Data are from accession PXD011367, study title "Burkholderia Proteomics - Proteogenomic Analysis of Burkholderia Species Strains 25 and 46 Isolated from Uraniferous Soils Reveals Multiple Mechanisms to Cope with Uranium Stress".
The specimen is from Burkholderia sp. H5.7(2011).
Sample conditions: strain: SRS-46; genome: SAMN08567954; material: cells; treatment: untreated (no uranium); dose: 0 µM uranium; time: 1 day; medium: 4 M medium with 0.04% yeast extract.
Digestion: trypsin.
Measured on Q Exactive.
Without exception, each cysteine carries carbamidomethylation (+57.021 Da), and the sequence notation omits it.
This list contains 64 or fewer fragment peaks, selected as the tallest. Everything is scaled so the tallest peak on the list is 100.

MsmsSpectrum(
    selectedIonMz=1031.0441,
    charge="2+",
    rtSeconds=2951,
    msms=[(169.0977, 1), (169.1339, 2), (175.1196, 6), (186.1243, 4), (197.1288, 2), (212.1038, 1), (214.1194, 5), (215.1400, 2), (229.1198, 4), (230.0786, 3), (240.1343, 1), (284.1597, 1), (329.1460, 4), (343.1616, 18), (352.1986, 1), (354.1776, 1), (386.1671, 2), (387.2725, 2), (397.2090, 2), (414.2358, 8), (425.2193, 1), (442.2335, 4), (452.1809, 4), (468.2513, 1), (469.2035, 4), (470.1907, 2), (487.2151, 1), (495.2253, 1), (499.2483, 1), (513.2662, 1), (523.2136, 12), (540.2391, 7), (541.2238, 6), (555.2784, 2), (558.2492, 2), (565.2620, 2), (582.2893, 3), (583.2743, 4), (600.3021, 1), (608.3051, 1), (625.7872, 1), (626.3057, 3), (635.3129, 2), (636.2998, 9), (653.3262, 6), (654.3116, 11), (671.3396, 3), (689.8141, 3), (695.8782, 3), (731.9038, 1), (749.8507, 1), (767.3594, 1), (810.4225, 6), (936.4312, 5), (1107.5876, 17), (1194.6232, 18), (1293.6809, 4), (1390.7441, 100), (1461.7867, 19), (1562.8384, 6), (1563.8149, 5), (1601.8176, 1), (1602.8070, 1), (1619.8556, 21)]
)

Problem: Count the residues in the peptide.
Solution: 19 amino acid residues.

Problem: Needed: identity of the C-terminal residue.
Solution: Arginine, i.e. R.

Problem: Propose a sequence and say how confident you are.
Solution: IDNVGTAPVSPTVYMELVR - 0.99

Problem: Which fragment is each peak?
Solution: {"169.0977": "internal AP", "169.1339": "internal PV-CO", "175.1196": "y1", "186.1243": "internal NV-CO", "197.1288": "internal PV", "214.1194": "internal NV", "229.1198": "b2", "230.0786": "internal DN", "284.1597": "internal PVS", "329.1460": "internal DNV", "343.1616": "b3", "386.1671": "internal DNVG", "387.2725": "y3", "414.2358": "a4", "442.2335": "b4", "499.2483": "b5", "582.2893": "b6-H2O", "583.2743": "b6-NH3", "600.3021": "b6", "653.3262": "b7-H2O", "654.3116": "b7-NH3", "671.3396": "b7", "695.8782": "y12^2+", "810.4225": "y6", "1107.5876": "y9", "1194.6232": "y10", "1293.6809": "y11", "1390.7441": "y12", "1461.7867": "y13", "1562.8384": "y14", "1602.8070": "y15-NH3", "1619.8556": "y15"}

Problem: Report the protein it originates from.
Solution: Membrane protein insertase YidC (yidC, A0A1B4LEJ0, Burkholderia ubonensis), residues 204 to 222.